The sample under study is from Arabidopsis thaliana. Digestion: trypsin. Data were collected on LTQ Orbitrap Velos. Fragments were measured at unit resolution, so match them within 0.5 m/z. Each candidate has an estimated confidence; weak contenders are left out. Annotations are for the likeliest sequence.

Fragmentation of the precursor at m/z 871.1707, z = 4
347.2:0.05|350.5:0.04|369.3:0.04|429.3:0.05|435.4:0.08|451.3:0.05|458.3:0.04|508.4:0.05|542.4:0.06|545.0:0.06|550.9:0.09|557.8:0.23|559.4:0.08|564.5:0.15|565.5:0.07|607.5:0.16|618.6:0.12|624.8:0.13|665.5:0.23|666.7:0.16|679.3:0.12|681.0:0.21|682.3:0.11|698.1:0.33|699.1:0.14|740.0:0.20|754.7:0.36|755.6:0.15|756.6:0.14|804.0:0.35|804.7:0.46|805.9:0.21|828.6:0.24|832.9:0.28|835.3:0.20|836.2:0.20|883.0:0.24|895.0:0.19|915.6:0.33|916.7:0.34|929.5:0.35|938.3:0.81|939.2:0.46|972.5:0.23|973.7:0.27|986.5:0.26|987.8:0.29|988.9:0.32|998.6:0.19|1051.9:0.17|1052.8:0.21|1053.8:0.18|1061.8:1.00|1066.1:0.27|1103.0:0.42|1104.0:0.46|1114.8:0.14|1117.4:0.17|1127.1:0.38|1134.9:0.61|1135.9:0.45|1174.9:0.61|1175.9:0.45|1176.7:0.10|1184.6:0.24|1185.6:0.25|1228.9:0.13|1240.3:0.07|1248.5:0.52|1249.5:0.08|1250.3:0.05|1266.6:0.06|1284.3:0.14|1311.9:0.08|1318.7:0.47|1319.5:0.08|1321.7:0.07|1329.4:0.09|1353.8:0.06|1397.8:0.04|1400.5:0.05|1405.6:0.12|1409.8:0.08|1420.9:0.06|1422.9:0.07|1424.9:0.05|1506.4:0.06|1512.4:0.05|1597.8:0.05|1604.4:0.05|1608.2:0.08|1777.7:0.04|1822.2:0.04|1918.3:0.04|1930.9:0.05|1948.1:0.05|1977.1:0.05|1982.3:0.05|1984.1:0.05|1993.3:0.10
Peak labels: y3 at 435.4, y4 at 564.5, y5 at 665.5, y6 at 828.6, y7 at 915.6, y7++ at 458.3, y8 at 986.5, y10 at 1248.5, y10++ at 624.8, y14 at 1777.7, y15++ at 938.3, y18++ at 1134.9, b5 at 542.4, b10 at 1114.8, b10++ at 557.8, b11++ at 607.5, b12++ at 681.0, b13++ at 754.7, b14++ at 804.0, b18++ at 1052.8, b19++ at 1117.4, b20++ at 1174.9, b28+++ at 1103.0, a11 at 1185.6, y16++ or b17++ at 987.8, y4 isotope at 565.5, y10 isotope at 1249.5
Sequence: HYAVAIGC[Carbamidomethyl]EIVFFVPDREEDFASYTEFLR isolated at M+1 (confidence 99%)
Modified residues: carbamidomethylation on C8
Calculated monoisotopic mass: 3479.6496 Da
Intensity explained: 37%
Cleavages seen: 17 of 28
Measured neutral mass: 3480.654 Da (M+1 peak)
Order taken from the database: H1-A5, I6-I10, D16-E18, F27-L28